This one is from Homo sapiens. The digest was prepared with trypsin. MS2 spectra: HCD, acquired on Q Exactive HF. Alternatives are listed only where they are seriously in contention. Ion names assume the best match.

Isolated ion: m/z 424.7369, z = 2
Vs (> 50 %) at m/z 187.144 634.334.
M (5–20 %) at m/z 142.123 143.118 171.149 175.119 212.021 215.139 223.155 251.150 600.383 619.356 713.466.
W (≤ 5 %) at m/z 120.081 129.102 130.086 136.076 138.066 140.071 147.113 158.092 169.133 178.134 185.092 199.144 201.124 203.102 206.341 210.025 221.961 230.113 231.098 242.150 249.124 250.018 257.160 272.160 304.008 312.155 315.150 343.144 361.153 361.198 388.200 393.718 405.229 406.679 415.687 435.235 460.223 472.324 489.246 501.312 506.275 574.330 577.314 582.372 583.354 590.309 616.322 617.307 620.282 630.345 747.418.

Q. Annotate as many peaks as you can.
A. 158.092 -> y1-17, 175.119 -> y1, 187.144 -> a2, 215.139 -> b2, 230.113 -> int(GAT), 242.150 -> int(IGA), 257.160 -> y2-17, 272.160 -> b3, 361.153 -> int(GATM), 388.200 -> y3-17, 405.229 -> y3, 489.246 -> y4-17, 506.275 -> y4, 577.314 -> y5, 616.322 -> y6-18, 617.307 -> y6-17, 634.334 -> y6, 747.418 -> y7

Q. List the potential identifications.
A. TIGATMVR
Match probability: 0.99

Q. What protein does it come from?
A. Bone morphogenetic protein 15 (BMP15, O95972), residues 89 to 96.

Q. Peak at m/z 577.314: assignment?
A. Assignment for m/z 577.314: y5, i.e. the last 5 residues (ATMVR), charge 1+.

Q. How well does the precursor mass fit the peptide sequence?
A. With a calculated m/z of 424.7366, the error comes to +0.8 ppm.

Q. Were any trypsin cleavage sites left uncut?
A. No missed sites.